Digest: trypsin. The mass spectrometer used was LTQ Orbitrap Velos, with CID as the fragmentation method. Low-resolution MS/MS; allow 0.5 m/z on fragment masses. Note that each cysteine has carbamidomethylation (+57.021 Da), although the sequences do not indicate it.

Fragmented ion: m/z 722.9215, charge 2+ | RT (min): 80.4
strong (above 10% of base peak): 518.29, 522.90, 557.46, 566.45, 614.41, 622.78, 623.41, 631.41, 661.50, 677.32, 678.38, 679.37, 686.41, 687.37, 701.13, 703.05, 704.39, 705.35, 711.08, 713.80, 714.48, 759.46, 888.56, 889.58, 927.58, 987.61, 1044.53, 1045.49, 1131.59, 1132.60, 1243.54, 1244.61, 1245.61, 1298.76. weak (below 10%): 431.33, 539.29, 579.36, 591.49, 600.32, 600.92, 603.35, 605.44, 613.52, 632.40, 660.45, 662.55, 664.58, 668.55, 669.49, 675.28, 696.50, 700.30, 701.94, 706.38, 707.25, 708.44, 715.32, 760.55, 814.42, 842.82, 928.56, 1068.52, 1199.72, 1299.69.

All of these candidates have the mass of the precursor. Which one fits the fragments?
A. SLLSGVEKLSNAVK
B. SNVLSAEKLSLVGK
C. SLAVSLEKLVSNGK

A (SLLSGVEKLSNAVK). Compare the matched b and y ions: 20 for A, 5 for B and 6 for C.

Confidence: 0.99
Peak assignments: y4 at 431.33, y5 at 518.29, y10^2 at 522.90, b6-H2O at 539.29, b6 or y11-H2O^2 at 557.46, y11^2 at 566.45, b12^2 at 600.32, y12^2 at 622.78, y6 at 631.41, y6 iso1 at 632.40, b7 at 686.41, precursor-H2O^2 at 713.80, y7 at 759.46, y7 iso1 at 760.55, b8 at 814.42, y8 at 888.56, y8 iso1 at 889.58, b9 at 927.58, b9 iso1 at 928.56, y9 at 987.61, y10 at 1044.53, y10 iso1 at 1045.49, y11 at 1131.59, y11 iso1 at 1132.60, b12 at 1199.72, y12 at 1244.61, y12 iso1 at 1245.61, b13 at 1298.76, b13 iso1 at 1299.69